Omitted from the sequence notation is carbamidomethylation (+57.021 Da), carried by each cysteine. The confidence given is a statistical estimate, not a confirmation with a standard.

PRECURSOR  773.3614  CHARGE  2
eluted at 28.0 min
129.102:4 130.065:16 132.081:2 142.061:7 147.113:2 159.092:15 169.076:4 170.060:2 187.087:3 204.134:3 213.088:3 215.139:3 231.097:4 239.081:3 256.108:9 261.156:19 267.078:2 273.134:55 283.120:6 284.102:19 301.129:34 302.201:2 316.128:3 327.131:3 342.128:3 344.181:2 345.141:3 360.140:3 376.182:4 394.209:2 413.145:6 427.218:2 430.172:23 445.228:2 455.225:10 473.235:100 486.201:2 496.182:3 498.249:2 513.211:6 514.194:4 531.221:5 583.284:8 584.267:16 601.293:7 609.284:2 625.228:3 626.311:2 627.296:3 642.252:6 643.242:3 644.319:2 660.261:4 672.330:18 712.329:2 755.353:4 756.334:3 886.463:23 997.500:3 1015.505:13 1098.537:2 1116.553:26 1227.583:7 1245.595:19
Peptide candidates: {"NWETEITAQPDGGK": "99%"}
Mods: none
Molecular formula: C66H100N18O25
Mass error: -1.6 ppm
Share of listed intensity explained: 85%
Measured neutral mass: 1544.708 Da
Order taken from the database: N1-W2, I6-T7
Annotation:
129.102:4(y1-H2O) 130.065:16(unknown) 132.081:2(unknown) 142.061:7(unknown) 147.113:2(y1) 159.092:15(imm(W)) 169.076:4(unknown) 170.060:2(unknown) 187.087:3(unknown) 204.134:3(y2) 213.088:3(int PD) 215.139:3(int IT) 231.097:4(int ET) 239.081:3(unknown) 256.108:9(unknown) 261.156:19(y3) 267.078:2(unknown) 273.134:55(a2) 283.120:6(b2-H2O) 284.102:19(b2-NH3) 301.129:34(b2) 302.201:2(unknown) 316.128:3(int WE) 327.131:3(int PDGG) 342.128:3(int ETE-H2O) 344.181:2(int TEI) 345.141:3(unknown) 360.140:3(int ETE) 376.182:4(y4) 394.209:2(unknown) 413.145:6(b3-NH3) 427.218:2(unknown) 430.172:23(b3) 445.228:2(int TEIT) 455.225:10(y5-H2O) 473.235:100(y5) 486.201:2(unknown) 496.182:3(unknown) 498.249:2(unknown) 513.211:6(b4-H2O) 514.194:4(b4-NH3) 531.221:5(b4) 583.284:8(y6-H2O) 584.267:16(y6-NH3) 601.293:7(y6) 609.284:2(unknown) 625.228:3(unknown) 626.311:2(unknown) 627.296:3(unknown) 642.252:6(b5-H2O) 643.242:3(unknown) 644.319:2(unknown) 660.261:4(b5) 672.330:18(y7) 712.329:2(unknown) 755.353:4(unknown) 756.334:3(unknown) 886.463:23(y9) 997.500:3(y10-H2O) 1015.505:13(y10) 1098.537:2(y11-H2O) 1116.553:26(y11) 1227.583:7(y12-H2O) 1245.595:19(y12)

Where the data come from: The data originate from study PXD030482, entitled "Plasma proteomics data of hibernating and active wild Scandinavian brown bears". The sample material stems from Ursus arctos arctos. Plasma proteomics of wild subadult Scandinavian brown bears sampled during hibernation (winter) and in the active state (summer). Paired winter and summer samples from the same bears allow identification of proteins linked to hibernation physiology. Experimental condition: material: blood plasma (EDTA); extract: 50K MWCO filter permeate. Digest: trypsin. Instrument: Q Exactive HF (fragmentation by HCD).